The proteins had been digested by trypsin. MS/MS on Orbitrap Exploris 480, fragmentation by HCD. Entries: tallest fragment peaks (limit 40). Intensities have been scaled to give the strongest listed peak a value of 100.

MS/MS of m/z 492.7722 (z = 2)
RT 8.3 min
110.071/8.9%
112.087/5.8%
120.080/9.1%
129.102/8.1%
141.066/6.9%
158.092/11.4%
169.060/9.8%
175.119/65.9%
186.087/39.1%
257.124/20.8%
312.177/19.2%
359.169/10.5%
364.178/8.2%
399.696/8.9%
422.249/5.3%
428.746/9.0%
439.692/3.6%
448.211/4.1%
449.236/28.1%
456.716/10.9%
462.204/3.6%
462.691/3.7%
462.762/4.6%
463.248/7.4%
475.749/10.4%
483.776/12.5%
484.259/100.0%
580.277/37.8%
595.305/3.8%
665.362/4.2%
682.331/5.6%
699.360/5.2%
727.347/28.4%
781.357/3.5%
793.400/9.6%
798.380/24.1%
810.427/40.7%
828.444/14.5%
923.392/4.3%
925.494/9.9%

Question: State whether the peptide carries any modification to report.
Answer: No modification to report.

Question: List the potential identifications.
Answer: RYQFSKR 99%

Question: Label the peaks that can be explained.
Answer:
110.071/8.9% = ?
112.087/5.8% = imm(R-NH3)
120.080/9.1% = imm(F)
129.102/8.1% = ?
141.066/6.9% = ?
158.092/11.4% = y1-NH3
169.060/9.8% = ?
175.119/65.9% = y1
186.087/39.1% = ?
257.124/20.8% = ?
312.177/19.2% = ?
359.169/10.5% = ?
364.178/8.2% = ?
399.696/8.9% = ?
422.249/5.3% = ?
428.746/9.0% = ?
439.692/3.6% = ?
448.211/4.1% = ?
449.236/28.1% = ?
456.716/10.9% = ?
462.204/3.6% = ?
462.691/3.7% = ?
462.762/4.6% = ?
463.248/7.4% = ?
475.749/10.4% = ?
483.776/12.5% = precursor-H2O++
484.259/100.0% = precursor-NH3++
580.277/37.8% = ?
595.305/3.8% = b4
665.362/4.2% = y5
682.331/5.6% = b5
699.360/5.2% = ?
727.347/28.4% = ?
781.357/3.5% = ?
793.400/9.6% = b6-NH3
798.380/24.1% = ?
810.427/40.7% = b6
828.444/14.5% = y6
923.392/4.3% = ?
925.494/9.9% = ?
Looks chimeric with: ANAFMHHR, charge 2, m/z 492.24; its peaks: 186.087 [b2] | 257.124 [b3] | 312.177 [y2] | 449.236 [y3] | 580.277 [y4] | 727.347 [y5] | 798.380 [y6]